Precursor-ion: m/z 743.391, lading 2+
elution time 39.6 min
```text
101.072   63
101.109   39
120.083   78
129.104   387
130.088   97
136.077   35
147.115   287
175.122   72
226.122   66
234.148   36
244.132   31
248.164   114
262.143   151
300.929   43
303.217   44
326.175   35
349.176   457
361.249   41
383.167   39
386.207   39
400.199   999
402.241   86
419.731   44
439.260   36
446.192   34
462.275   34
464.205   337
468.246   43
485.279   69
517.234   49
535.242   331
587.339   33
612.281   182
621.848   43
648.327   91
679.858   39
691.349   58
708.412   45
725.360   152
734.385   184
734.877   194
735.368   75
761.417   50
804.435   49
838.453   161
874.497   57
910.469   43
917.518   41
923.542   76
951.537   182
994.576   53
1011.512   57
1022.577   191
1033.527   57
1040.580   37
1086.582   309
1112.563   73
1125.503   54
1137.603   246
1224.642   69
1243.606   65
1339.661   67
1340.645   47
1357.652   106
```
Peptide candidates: {"RAGDPDILIAN(deam)SDK": 0.99}
Modifications: deamidation on N11 | Matched intensity: 75% | Bonds covered: 9 of 13 | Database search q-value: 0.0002 | Neutral mass: 1484.767 Da | Order not shown by the fragments: R1-D4, P5-D6
Fragment annotation:
101.109,imm(K)
129.104,y1-H2O+
130.088,y1-NH3+
147.115,y1+
244.132,y2-H2O+
262.143,y2+
326.175,PDI internal
349.176,y3+
400.199,b4+
419.731,b8++
439.260,PDIL internal
446.192,y4-H2O+
464.205,y4+
517.234,y5-H2O+
535.242,y5+
612.281,b6+
648.327,y6+
725.360,b7+
734.385,p-H2O++
734.877,p-NH3++
761.417,y7+
838.453,b8+
874.497,y8+
923.542,a9+
951.537,b9+
994.576,a10+
1022.577,b10+
1086.582,y10+
1137.603,b11+
1224.642,b12+
1339.661,b13+

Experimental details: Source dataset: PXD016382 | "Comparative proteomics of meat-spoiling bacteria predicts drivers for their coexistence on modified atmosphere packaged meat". Conditions of this sample: material: bacterial cells; medium: meat simulation medium; time: exponential growth phase. The peptides come from proteins digested with trypsin. Mass spectrometer: Q Exactive HF-X. Fragmentation method: HCD.